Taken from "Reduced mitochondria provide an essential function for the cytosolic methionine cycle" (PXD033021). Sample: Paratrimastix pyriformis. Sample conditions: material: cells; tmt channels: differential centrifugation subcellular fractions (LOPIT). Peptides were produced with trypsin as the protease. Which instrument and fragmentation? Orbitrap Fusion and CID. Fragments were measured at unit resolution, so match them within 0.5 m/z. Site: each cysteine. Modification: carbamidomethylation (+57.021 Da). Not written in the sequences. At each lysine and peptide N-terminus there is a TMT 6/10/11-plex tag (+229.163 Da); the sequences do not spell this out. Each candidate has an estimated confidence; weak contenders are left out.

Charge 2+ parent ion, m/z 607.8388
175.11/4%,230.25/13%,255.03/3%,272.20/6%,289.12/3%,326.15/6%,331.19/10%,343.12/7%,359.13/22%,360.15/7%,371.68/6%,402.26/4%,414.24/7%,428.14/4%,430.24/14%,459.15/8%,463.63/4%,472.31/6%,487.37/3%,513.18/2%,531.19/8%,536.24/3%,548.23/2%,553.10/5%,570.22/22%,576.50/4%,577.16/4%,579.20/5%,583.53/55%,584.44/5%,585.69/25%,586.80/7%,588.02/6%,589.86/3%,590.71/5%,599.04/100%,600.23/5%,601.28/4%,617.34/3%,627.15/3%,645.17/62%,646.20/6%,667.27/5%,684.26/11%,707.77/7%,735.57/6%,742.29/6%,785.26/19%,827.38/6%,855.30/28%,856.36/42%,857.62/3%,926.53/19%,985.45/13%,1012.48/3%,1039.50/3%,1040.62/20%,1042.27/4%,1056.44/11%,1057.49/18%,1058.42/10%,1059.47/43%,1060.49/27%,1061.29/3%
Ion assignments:
y1 175.11
y2 289.12
y5 570.22
y6 684.26
y7 785.26
y8 856.36
b1 359.13
b2 430.24
b3 531.19
b4 645.17
b5 742.29
b6 855.30
b7 926.53
b8 1040.62
y6-NH3 667.27
b3-H2O 513.18
b4-H2O 627.15
a1 331.19
a2 402.26
a6 827.38
a8 1012.48
p-H2O++ 599.04
b4 M+1 646.20
Assignment: EATNPIANR (99%)
Modified residues: only the fixed ones
Theoretical neutral mass: 1213.6618 Da
Cleavages seen: 8 of 8
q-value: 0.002
From protein: Pyruvate:ferredoxin oxidoreductase (PAPYR_12211, A0ABQ8U3W5)
Location: 942-950
Taxon: Paratrimastix pyriformis
Neutral mass: 1213.663 Da
Residues whose order the peaks leave open: none